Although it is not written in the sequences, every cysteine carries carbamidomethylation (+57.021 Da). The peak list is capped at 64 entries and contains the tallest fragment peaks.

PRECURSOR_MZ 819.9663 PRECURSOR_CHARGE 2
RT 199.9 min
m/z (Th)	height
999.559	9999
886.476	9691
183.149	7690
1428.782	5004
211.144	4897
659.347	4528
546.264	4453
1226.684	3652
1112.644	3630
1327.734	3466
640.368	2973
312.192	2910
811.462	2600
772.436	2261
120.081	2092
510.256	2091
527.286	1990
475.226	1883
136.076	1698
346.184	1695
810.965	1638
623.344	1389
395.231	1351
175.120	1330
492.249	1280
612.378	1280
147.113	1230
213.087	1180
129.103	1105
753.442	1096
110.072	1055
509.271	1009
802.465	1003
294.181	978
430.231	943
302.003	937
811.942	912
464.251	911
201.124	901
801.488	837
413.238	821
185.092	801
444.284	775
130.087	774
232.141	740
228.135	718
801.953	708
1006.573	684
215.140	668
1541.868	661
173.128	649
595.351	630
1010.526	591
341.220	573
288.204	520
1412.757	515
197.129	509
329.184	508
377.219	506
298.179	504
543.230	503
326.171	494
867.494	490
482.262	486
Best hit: PLTTNLINLLAENGR 0.99
Mods: none; Formula: C71H123N21O23; Theoretical neutral mass: 1637.9101 Da; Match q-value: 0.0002; Residues whose order the peaks leave open: none
Ion assignments: y1 175.12, a2 183.15, internal LT-18 197.13, b2 211.14, internal LT 215.14, internal NL 228.14, y2 232.14, b3-18 294.18, b3 312.19, internal TNL 329.18, internal NLI 341.22, y3 346.18, b4-18 395.23, b4 413.24, internal LTTN 430.23, y4 475.23, b5-18 509.27, b5-17 510.26, b5 527.29, y5 546.26, b6-17 623.34, b6 640.37, y6 659.35, y7 772.44, prec-18^2+ 810.97, prec-18^2+ isotope 811.46, b8 867.49, y8 886.48, y9 999.56, y10 1112.64, y11 1226.68, y12 1327.73, y13 1428.78, y14 1541.87

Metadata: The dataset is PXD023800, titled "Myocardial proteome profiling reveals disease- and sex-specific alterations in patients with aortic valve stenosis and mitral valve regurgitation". Sample source (organism): Homo sapiens. Sample conditions: run type: pooled QC; method: Q Exactive HF-X, label-free data-dependent acquisition, unfractionated. Enzyme: trypsin. The data were collected using HCD fragmentation.